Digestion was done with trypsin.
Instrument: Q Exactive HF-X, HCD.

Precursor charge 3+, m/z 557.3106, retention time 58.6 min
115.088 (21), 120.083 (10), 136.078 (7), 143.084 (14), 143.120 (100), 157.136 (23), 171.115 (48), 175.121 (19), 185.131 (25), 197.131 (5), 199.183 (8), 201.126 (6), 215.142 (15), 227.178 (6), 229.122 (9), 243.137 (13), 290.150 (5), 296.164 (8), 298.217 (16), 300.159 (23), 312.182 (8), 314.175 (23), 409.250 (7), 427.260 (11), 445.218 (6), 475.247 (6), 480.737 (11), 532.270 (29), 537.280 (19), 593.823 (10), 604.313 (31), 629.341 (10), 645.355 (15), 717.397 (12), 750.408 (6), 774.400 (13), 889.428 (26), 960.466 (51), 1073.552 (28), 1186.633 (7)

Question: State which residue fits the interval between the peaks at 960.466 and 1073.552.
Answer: A difference of 113.086 is observed; it matches leucine or isoleucine (L/I), residue mass 113.084.

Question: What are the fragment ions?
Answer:
175.121: y1 +R
312.182: y2 +H
475.247: y3 +Y
532.270: y4 +G
645.355: y5 +L
774.400: y6 +E
889.428: y7 +D
445.218: y7²⁺
960.466: y8 +A
480.737: y8²⁺
1073.552: y9 +L
537.280: y9²⁺
1186.633: y10 +L
593.823: y10²⁺
629.341: y11²⁺ +A
750.408: y13²⁺ +EL
171.115: b2 +AV
300.159: b3 +E
143.120: a2
157.136: internal-LA-CO
185.131: internal-LA
199.183: internal-LL-CO
201.126: internal-VE-CO
215.142: internal-EL-CO
227.178: internal-LL
229.122: internal-VE
243.137: internal-EL
296.164: internal-ELA-H2O
298.217: internal-LAL
314.175: internal-ELA
427.260: internal-ELAL
136.078: immonium Y

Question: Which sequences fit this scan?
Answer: AVELALLADELGYHR
How sure: near certain, 99%

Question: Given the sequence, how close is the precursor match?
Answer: +15.8 ppm, based on a calculated m/z of 557.3018.

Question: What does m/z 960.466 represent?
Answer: The peak at m/z 960.466 is assigned to y8, which represents the last 8 residues (ADELGYHR), charge 1+.

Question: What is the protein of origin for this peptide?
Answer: MsnO8 family LLM class oxidoreductase (MX635_02220, A0AAW8R5X6, Carnobacterium divergens), residues 24 to 38 (shared; other genes: 1).

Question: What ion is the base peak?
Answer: m/z 143.120 is assigned as a2, that is, the first 2 residues (AV), charge 1+, minus CO.